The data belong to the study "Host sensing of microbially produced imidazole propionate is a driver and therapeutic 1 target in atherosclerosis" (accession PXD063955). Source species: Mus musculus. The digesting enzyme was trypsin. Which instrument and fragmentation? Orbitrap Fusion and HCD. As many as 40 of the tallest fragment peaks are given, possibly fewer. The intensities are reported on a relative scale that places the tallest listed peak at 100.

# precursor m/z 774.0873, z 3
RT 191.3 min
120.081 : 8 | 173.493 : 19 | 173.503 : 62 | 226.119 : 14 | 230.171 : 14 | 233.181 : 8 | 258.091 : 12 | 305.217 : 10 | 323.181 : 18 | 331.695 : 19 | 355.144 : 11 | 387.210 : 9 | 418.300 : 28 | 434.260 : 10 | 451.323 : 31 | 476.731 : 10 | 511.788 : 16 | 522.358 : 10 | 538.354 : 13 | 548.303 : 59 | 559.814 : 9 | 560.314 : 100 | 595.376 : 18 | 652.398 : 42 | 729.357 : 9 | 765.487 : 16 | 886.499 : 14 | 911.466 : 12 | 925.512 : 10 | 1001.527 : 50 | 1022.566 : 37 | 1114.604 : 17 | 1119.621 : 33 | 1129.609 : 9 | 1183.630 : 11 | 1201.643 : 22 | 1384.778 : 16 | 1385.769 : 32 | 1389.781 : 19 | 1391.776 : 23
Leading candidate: [TMTpro]-ENPQLDISPPC[Carbamidomethyl]LGGSK[TMTpro], 99%
Formula: C88[13C]14H168N22[15N]4O32S; Precursor error: +0.5 ppm; Share of listed intensity explained: 62%; Taxon: Mus musculus; Neutral mass: 2319.240 Da
Matched peaks:
120.081 : 8 (n/a) | 173.493 : 19 (n/a) | 173.503 : 62 (n/a) | 226.119 : 14 (int(PQ)) | 230.171 : 14 (n/a) | 233.181 : 8 (n/a) | 258.091 : 12 (int(PC[Carbamidomethyl])) | 305.217 : 10 (whole tag) | 323.181 : 18 (n/a) | 331.695 : 19 (n/a) | 355.144 : 11 (int(PPC[Carbamidomethyl])) | 387.210 : 9 (n/a) | 418.300 : 28 (n/a) | 434.260 : 10 (b1) | 451.323 : 31 (y1) | 476.731 : 10 (n/a) | 511.788 : 16 (y7++) | 522.358 : 10 (n/a) | 538.354 : 13 (y2) | 548.303 : 59 (b2) | 559.814 : 9 (n/a) | 560.314 : 100 (y8++) | 595.376 : 18 (y3) | 652.398 : 42 (y4) | 729.357 : 9 (n/a) | 765.487 : 16 (y5) | 886.499 : 14 (b5) | 911.466 : 12 (n/a) | 925.512 : 10 (y6) | 1001.527 : 50 (b6) | 1022.566 : 37 (y7) | 1114.604 : 17 (b7) | 1119.621 : 33 (y8) | 1129.609 : 9 (n/a) | 1183.630 : 11 (b8-H2O) | 1201.643 : 22 (b8) | 1384.778 : 16 (n/a) | 1385.769 : 32 (n/a) | 1389.781 : 19 (n/a) | 1391.776 : 23 (n/a)